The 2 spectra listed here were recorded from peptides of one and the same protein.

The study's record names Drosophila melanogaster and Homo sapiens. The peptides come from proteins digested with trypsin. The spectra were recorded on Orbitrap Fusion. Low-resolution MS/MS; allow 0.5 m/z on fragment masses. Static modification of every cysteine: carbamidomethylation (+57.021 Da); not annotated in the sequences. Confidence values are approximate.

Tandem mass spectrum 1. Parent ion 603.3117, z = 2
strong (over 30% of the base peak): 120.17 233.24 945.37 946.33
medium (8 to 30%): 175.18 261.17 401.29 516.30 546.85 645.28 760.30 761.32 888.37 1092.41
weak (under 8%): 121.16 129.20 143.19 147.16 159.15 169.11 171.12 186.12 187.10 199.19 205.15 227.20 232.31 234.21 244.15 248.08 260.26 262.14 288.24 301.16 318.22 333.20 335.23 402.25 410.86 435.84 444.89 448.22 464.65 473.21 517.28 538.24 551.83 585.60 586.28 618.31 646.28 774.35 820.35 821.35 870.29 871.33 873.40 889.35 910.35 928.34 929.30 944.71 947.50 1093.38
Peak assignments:
  120.17 Imm-F
  175.18 y1
  233.24 a2
  261.17 b2
  288.24 y2
  318.22 b3
  401.29 y3
  402.25 y3 iso1
  473.21 y8++
  516.30 y4
  517.28 y4 iso1
  546.85 y9++
  645.28 y5
  646.28 y5 iso1
  760.30 y6
  761.32 y6 iso1
  871.33 y7-NH3
  888.37 y7
  889.35 y7 iso1
  928.34 y8-NH3
  929.30 y8-NH3 iso1
  945.37 y8
  946.33 y8 iso1
  1092.41 y9
  1093.38 y9 iso1
Putative peptide: LFGQDEDLLR - 99%

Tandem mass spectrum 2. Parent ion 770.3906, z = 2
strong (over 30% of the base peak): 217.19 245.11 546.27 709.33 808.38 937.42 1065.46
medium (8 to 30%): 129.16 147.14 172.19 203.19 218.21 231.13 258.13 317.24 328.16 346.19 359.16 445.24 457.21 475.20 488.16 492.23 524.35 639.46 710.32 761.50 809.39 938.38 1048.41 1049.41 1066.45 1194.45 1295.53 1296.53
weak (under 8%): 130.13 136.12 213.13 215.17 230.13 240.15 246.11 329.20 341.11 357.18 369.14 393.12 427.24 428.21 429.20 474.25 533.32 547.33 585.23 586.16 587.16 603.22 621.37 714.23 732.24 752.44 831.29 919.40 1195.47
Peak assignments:
  136.12 Imm-Y
  147.14 y1
  217.19 a2
  245.11 b2
  317.24 y3
  328.16 b3-H2O
  346.19 b3
  427.24 y4-H2O
  428.21 y4-NH3
  445.24 y4
  457.21 b4-H2O
  475.20 b4
  524.35 y9-H2O++
  533.32 y9++
  546.27 y5
  547.33 y5 iso1
  585.23 b5-H2O
  586.16 b5-NH3
  603.22 b5
  639.46 y11-H2O++
  709.33 y6
  710.32 y6 iso1
  714.23 b6-H2O
  732.24 b6
  761.50 prec-H2O++
  808.38 y7
  809.39 y7 iso1
  831.29 b7
  919.40 y8-H2O
  937.42 y8
  938.38 y8 iso1
  1048.41 y9-NH3
  1049.41 y9-NH3 iso1
  1065.46 y9
  1066.45 y9 iso1
  1194.45 y10
  1295.53 y11
  1296.53 y11 iso1
Putative peptide: MLTEQEVYTQVAK - 99%

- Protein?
  Paired amphipathic helix protein Sin3a (Sin3A, A0A0B4K765, Drosophila melanogaster).